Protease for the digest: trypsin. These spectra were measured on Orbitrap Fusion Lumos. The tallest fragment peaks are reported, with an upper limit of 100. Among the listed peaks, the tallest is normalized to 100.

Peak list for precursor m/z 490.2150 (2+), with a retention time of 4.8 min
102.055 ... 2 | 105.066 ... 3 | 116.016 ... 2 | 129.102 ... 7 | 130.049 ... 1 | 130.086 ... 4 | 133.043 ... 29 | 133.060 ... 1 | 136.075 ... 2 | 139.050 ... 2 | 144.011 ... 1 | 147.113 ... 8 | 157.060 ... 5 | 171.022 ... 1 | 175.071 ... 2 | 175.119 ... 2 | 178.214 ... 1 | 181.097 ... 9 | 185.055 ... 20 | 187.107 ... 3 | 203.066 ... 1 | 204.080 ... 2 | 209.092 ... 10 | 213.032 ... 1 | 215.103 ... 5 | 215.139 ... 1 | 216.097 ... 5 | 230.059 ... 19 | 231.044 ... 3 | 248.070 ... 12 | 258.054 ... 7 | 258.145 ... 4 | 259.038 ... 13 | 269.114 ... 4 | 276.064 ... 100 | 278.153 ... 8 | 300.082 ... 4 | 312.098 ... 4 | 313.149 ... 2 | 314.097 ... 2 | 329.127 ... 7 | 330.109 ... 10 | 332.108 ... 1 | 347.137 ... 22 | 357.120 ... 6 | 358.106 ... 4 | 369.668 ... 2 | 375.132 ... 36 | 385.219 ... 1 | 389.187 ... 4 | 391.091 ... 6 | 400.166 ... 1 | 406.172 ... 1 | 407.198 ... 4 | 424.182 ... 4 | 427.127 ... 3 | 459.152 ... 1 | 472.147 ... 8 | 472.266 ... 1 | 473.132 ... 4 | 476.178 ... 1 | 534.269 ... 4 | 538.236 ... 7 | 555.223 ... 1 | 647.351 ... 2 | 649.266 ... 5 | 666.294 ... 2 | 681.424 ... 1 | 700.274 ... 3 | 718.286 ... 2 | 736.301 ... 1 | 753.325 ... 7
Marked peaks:
m/z 209.092: b2-18
m/z 278.153: y2
m/z 147.113: y1
m/z 538.236: y4
m/z 753.325: y6
m/z 129.102: y1-18
m/z 649.266: y5-17
m/z 389.187: y3-18
m/z 130.086: y1-17
m/z 424.182: b4-18
m/z 407.198: y3
m/z 102.055: a1
m/z 666.294: y5
m/z 736.301: y6-17
m/z 555.223: b5-18
Peptide: EPSQMEMK
Probability: 0.90
Modified residues: none
Chemical formula: C39H66N10O15S2
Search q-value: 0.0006